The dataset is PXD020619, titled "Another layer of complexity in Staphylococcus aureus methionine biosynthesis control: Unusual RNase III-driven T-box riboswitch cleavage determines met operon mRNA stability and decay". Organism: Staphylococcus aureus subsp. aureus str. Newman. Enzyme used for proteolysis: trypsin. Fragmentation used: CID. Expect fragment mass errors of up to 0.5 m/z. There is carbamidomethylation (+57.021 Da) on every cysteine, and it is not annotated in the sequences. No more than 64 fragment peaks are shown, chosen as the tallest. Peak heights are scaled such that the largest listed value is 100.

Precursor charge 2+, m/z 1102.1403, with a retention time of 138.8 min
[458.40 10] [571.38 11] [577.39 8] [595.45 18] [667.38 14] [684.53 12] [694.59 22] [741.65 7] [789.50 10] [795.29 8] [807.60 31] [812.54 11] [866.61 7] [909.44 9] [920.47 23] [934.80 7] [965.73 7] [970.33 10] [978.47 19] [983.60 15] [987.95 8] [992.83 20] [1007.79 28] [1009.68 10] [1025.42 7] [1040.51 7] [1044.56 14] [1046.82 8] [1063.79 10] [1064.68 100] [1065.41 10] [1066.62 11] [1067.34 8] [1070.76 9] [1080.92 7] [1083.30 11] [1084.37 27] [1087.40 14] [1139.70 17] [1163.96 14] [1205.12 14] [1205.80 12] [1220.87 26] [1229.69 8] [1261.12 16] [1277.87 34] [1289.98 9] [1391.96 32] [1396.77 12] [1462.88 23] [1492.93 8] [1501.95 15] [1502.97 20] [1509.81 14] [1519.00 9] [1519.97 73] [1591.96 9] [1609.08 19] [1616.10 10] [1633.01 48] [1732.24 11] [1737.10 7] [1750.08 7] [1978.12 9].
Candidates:
1. MNILVIGANGGVGSLLVQQLAK(+8): 99%
Elemental formula: C91[13C]6H171N25[15N]2O28S | Calculated monoisotopic mass: 2202.2650 Da | Cleavages seen: 15 of 21 | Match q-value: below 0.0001 | From protein: Uncharacterized protein (NWMN_2048, A0A0H3KI18) | Order taken from the database: M1-L4, S14-L15, Q19-L20, A21-K22
Matched peaks: y5 595.45; y6 694.59; y7 807.60; y9 1007.79; y10 1064.68; y12 1220.87; y13 1277.87; y14 1391.96; y15 1462.88; y16 1519.97; y17 1633.01; y18 1732.24; y18 2+ 866.61; b5 571.38; b6 684.53; b7 741.65; b8 812.54; b10 983.60; b11 1040.51; b12 1139.70; b15 1396.77; b16 1509.81; b17 1609.08; b18 1737.10; b20 1978.12; y5-H2O 577.39; y7-H2O 789.50; y10-H2O 1046.82; y16-H2O 1501.95; y16-NH3 1502.97; y17-NH3 1616.10; b6-NH3 667.38; b9-NH3 909.44; b10-H2O 965.73; b16-NH3 1492.93; b17-NH3 1591.96